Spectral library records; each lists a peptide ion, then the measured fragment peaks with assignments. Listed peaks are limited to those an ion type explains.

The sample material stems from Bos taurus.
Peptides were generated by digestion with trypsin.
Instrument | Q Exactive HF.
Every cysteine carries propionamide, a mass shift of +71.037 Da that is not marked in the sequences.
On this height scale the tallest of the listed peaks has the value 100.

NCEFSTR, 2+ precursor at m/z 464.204
74.061 11 immonium T
84.045 14 immonium E-H2O
87.056 31 a1
102.055 30 immonium E
120.081 11 immonium F
175.119 31 y1
259.140 9 y2-NH3
261.102 35 a2
276.166 16 y2
289.095 50 b2
363.199 56 y3
510.266 100 y4
621.301 19 y5-H2O
639.310 78 y5
813.360 10 y6
Conf.: confident, 99%

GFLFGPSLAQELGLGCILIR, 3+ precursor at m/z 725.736
175.118 29 y1
177.102 21 a2
205.096 31 b2
288.203 34 y2
318.182 45 b3
401.285 23 y3
465.250 9 b4
688.413 19 y5
745.435 99 y6
858.510 20 y7
915.543 100 y8
1028.625 27 y9
1157.671 17 y10
1285.729 12 y11
Conf.: confident, 99%

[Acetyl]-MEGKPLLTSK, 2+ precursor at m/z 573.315
84.081 32 immonium K-NH3
86.097 61 immonium L/I
102.055 39 immonium E
104.053 14 immonium M
129.102 100 y1-H2O
130.086 17 y1-NH3
146.063 31 a1
147.113 30 y1
174.059 21 b1
234.145 12 y2
335.193 13 y3
477.787 18 y9-H2O++
564.317 12 precursor-H2O++
658.416 68 y6
972.558 13 y9
Conf.: confident, 99%